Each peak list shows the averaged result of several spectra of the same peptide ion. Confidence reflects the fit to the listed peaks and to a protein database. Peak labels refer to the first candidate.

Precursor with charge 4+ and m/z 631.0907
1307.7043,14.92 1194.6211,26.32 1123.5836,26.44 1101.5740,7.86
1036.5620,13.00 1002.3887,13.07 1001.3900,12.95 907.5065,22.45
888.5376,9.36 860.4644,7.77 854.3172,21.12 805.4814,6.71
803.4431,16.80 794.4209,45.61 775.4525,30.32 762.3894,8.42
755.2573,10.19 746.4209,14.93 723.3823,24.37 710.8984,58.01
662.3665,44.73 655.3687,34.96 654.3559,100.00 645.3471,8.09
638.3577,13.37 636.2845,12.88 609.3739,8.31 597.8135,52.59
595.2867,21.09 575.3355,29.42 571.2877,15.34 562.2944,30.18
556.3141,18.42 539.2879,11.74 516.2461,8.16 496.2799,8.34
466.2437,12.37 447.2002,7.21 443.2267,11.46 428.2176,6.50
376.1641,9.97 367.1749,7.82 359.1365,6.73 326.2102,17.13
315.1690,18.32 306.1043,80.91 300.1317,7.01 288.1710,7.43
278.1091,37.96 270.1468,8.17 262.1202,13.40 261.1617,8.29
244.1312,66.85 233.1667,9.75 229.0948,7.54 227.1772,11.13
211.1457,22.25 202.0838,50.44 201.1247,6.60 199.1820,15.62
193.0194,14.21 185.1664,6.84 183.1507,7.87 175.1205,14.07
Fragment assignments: 175.1205 [y(1)], 199.1820 [internal IL-CO], 202.0838 [b(2)], 227.1772 [internal IL], 229.0948 [internal NN], 262.1202 [internal FN], 300.1317 [internal NNA], 315.1690 [b(3)], 376.1641 [internal FNN], 443.2267 [b(4)], 447.2002 [internal FNNA], 466.2437 [y(3)], 539.2879 [b(5)-NH3], 556.3141 [b(5)], 562.2944 [y(9)^2], 595.2867 [y(4)], 597.8135 [y(10)^2], 638.3577 [b(6)-NH3], 645.3471 [y(11)-H2O^2], 654.3559 [y(11)^2], 710.8984 [y(12)^2], 723.3823 [y(5)], 746.4209 [y(13)^2], 794.4209 [y(6)], 803.4431 [y(14)^2], 860.4644 [y(15)^2], 907.5065 [y(7)], 1101.5740 [b(10)], 1123.5836 [y(9)], 1194.6211 [y(10)], 1307.7043 [y(11)]
Candidate: SNIQLVFNNAILASEIAKEYQR
Confidence: confident
Modifications: none; Formula: C112H181N31O35; Intensity explained: 54%; Bond coverage: 17 of 21

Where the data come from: Material from Escherichia coli was analysed. These are HCD spectra.